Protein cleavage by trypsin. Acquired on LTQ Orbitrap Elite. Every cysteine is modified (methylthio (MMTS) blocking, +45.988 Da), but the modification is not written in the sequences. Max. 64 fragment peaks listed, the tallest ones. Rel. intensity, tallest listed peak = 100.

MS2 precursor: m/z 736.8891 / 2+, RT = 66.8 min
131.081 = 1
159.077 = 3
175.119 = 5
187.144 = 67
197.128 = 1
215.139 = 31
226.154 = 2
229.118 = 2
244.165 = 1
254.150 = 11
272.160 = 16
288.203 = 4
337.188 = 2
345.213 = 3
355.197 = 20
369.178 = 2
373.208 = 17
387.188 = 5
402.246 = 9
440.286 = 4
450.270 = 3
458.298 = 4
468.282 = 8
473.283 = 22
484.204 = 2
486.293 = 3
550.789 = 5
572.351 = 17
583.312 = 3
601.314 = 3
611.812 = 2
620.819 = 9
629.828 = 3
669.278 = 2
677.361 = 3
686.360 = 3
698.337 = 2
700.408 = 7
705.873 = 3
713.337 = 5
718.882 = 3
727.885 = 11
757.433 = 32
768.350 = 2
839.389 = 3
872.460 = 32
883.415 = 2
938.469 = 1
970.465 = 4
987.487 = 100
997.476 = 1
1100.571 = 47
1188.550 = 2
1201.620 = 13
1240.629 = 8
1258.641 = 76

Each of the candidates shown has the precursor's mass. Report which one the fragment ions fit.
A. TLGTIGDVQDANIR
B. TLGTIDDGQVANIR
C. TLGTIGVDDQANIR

Option B, TLGTIDDGQVANIR.

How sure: 99%
Annotated peaks: 131.08 [internal GT-CO] | 159.08 [internal GT] | 175.12 [y1] | 187.14 [a2] | 197.13 [b2-H2O] | 215.14 [b2] | 229.12 [internal ID] | 244.17 [a3] | 254.15 [b3-H2O] | 272.16 [b3] | 288.20 [y2] | 345.21 [a4] | 355.20 [b4-H2O] | 373.21 [b4] | 387.19 [internal GTID] | 402.25 [y3] | 458.30 [a5] | 468.28 [b5-H2O] | 473.28 [y4] | 486.29 [b5] | 550.79 [y10(2+)] | 572.35 [y5] | 583.31 [b6-H2O] | 601.31 [b6] | 620.82 [y12-H2O(2+)] | 629.83 [y12(2+)] | 677.36 [y13-H2O(2+)] | 686.36 [y13(2+)] | 698.34 [b7-H2O] | 700.41 [y6] | 727.89 [p-H2O(2+)] | 757.43 [y7] | 872.46 [y8] | 883.42 [b9-H2O] | 970.47 [y9-NH3] | 987.49 [y9] | 1100.57 [y10] | 1201.62 [y11] | 1240.63 [y12-H2O] | 1258.64 [y12]